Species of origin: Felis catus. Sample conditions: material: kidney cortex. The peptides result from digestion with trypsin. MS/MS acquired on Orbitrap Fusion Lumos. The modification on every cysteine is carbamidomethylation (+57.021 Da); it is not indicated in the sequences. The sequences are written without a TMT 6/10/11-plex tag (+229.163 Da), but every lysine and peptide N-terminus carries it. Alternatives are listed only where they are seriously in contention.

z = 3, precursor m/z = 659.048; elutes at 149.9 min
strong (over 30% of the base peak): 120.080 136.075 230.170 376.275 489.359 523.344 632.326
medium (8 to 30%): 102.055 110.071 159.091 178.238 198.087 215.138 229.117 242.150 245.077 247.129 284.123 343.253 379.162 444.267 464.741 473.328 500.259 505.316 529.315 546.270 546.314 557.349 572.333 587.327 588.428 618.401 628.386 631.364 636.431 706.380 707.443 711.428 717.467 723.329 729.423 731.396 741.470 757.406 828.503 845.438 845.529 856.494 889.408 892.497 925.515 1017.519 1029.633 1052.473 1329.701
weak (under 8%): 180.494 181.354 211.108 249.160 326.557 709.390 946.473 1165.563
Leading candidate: GVMDVNTALQEVLK - 99%
Mods: only the fixed ones; Elemental formula: C81[13C]8H153N19[15N]2O26S; Calculated mass: 1974.1225 Da; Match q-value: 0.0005; Measured neutral mass: 1974.122 Da; Stretches of unproven order: G1-D4, T7-A8
Peak assignments: immonium E at 102.06, tag ion at 230.17, y_1 at 376.28, y_2 at 489.36, y_3 at 588.43, b_4 at 632.33, y_4 at 717.47, b_5 at 731.40, y_5-17 at 828.50, b_6 at 845.44, y_5 at 845.53, b_8 at 1017.52